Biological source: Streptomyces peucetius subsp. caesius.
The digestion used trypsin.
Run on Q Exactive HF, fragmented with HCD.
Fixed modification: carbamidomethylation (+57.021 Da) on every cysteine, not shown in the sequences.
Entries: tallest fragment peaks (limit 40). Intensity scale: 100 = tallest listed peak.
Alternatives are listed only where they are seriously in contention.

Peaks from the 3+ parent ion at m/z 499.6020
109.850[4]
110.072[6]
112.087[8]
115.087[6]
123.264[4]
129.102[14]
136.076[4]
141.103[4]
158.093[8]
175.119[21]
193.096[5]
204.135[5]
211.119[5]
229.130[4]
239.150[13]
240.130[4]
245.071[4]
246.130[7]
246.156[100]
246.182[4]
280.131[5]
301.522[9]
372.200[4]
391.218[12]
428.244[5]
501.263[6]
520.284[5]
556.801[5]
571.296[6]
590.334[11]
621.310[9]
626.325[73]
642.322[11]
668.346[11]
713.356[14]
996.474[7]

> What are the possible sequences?
VREGAEAVARPDAR (99%)

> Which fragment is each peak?
246.156 (y2), 626.325 (b12^2), 175.119 (y1), 713.356 (b7), 239.150 (b2-NH3), 642.322 (b6), 668.346 (y6-NH3), 621.310 (y12^2), 158.093 (y1-NH3), 112.087 (immonium R-NH3), 428.244 (y8^2), 556.801 (y11^2), 520.284 (b10^2), 229.130 (y2-NH3)